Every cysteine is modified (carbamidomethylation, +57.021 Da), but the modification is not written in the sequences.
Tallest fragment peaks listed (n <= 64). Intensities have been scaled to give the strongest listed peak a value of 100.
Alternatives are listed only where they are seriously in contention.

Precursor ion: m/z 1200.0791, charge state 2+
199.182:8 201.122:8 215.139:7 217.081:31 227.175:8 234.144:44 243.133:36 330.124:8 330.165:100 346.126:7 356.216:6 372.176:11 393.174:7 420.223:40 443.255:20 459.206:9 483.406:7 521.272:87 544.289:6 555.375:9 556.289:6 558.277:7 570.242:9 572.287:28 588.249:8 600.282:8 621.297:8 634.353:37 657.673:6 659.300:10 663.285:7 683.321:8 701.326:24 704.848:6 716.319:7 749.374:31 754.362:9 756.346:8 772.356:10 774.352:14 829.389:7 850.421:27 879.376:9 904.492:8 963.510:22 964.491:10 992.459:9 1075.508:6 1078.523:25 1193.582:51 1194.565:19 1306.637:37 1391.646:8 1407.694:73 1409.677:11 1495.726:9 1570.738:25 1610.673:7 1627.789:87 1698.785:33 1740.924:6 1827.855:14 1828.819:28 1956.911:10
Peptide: no confident match

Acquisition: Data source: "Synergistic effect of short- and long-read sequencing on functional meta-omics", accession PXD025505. The sample: organism: human gut metagenome; material: feces; clinical group: healthy; extract: protein fraction from sequential DNA/RNA/protein extraction, in-gel tryptic digest. The proteins were cleaved with trypsin. Spectra from Q Exactive HF.